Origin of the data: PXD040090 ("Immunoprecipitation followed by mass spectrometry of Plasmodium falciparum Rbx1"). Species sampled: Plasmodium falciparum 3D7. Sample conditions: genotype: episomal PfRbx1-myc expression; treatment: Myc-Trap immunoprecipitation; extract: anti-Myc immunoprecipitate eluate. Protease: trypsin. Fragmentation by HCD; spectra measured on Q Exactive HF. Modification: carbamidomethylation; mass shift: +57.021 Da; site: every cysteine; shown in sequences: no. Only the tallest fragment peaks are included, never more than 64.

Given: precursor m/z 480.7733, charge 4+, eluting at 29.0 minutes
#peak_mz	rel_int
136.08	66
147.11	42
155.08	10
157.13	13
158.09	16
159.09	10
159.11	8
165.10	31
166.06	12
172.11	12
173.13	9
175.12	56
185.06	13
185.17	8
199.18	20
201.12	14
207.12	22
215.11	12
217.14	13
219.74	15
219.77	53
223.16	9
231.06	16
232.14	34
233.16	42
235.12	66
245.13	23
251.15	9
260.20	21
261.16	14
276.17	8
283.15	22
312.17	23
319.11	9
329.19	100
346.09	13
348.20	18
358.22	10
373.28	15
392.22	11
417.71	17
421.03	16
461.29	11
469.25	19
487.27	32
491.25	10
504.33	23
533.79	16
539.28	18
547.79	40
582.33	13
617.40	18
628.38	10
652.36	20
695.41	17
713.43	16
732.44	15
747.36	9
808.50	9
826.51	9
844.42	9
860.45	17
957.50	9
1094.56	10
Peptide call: LFKEDNIPHIIIGTPGR (prob. 99%)
Mods: none; Molecular formula: C88H142N24O24; Calculated monoisotopic mass: 1919.0629 Da; Intensity explained: 55%; Cleavages seen: 10 of 16; Source protein: RNA helicase (PF3D7_0209800, Q9TY94); Position in protein: 190-206; Measured neutral mass: 1919.064 Da; Order not fixed by the main ion series: L1-F2, K3-N6, G13-T14
What each peak is: 155.08 [int PG], 158.09 [y1-NH3], 165.10 [y3++], 175.12 [y1], 207.12 [int PH-CO], 215.11 [y2-NH3], 223.16 [int HI-CO], 232.14 [y2], 233.16 [a2], 235.12 [int PH], 251.15 [int HI], 261.16 [b2], 276.17 [int FK], 312.17 [y3-NH3], 329.19 [y3], 348.20 [int IPH], 461.29 [int IPHI], 469.25 [y5-H2O], 487.27 [y5], 539.28 [b9-NH3++], 547.79 [b9++], 582.33 [y6-H2O], 652.36 [b11-NH3++], 695.41 [y7-H2O], 713.43 [y7], 747.36 [b6], 808.50 [y8-H2O], 826.51 [y8], 860.45 [b7], 957.50 [b8], 1094.56 [b9]